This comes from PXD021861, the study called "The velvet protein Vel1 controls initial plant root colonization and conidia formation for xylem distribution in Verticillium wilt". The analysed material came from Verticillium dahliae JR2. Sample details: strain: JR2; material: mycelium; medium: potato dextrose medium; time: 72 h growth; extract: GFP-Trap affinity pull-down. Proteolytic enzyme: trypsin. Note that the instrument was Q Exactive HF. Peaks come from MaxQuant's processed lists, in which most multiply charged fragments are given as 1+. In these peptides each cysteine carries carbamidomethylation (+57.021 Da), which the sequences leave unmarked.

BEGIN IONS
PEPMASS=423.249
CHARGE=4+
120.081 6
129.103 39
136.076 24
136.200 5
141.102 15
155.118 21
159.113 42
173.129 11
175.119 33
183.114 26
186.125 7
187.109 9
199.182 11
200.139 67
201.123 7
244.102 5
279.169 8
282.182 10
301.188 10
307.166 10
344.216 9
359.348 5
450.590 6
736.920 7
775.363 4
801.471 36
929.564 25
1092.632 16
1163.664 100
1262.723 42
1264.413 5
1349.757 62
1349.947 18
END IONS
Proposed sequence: NLLSVAYKNVVGTRR
Match confidence: 99%
Alternative assignments: none found
Monoisotopic mass: 1688.9686 Da
Bond coverage: 8 of 14
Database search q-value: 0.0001
From protein: 14-3-3 domain-containing protein (BJF96_g7438, A0A2J8BWQ1)
Protein positions: 44-58
Assigned peaks: 175.119 = y1, 344.216 = y6++, 801.471 = y7, 929.564 = y8, 1092.632 = y9, 1163.664 = y10, 1262.723 = y11, 1349.757 = y12, 450.590 = y12+++, 200.139 = a2, 159.113 = int SV-CO, 173.129 = int LS-CO, 183.114 = int LS-H2O, 187.109 = int SV, 201.123 = int LS, 136.076 = immonium Y